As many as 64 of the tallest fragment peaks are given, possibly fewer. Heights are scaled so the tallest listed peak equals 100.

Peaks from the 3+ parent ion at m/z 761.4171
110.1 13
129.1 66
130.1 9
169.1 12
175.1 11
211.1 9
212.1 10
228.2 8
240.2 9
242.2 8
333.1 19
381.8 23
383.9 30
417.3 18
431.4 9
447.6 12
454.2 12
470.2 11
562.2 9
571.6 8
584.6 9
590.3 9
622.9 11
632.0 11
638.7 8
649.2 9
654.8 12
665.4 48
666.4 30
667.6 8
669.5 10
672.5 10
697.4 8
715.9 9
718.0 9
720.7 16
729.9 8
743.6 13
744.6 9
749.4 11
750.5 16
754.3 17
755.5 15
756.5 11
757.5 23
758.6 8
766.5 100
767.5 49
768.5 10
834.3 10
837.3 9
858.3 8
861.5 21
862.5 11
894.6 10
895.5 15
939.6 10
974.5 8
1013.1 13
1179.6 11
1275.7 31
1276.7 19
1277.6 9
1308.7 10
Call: ARPEPNPVIEGDLKPAKHGTR
Probability: 0.99
Close rivals: -
Modifications: none; Precursor mass error: +0.2 ppm; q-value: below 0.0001; From protein: NADH dehydrogenase [ubiquinone] 1 alpha subcomplex subunit 8 (Ndufa8, Q9DCJ5); Protein's organism: Mus musculus; Order taken from the database: A1-R2, P3-E4, P5-N6, A16-K17, G19-T20
Peak annotations: 175.1 -> y1 | 333.1 -> y3 | 470.2 -> y4 | 669.5 -> y6 | 766.5 -> y7 | 383.9 -> y7²⁺ | 894.6 -> y8 | 562.2 -> y10²⁺ | 1179.6 -> y11 | 590.3 -> y11²⁺ | 1308.7 -> y12 | 654.8 -> y12²⁺ | 228.2 -> b2 | 454.2 -> b4 | 665.4 -> b6 | 381.8 -> b7²⁺ | 861.5 -> b8 | 431.4 -> b8²⁺ | 974.5 -> b9 | 1275.7 -> b12 | 638.7 -> b12²⁺ | 749.4 -> y7-NH3 | 211.1 -> b2-NH3 | 110.1 -> H immonium | 767.5 -> y7 13C | 862.5 -> b8 13C | 1276.7 -> b12 13C

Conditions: In terms of species, the sample is from Mus musculus. Protease used: trypsin. Expect fragment mass errors of up to 0.5 m/z.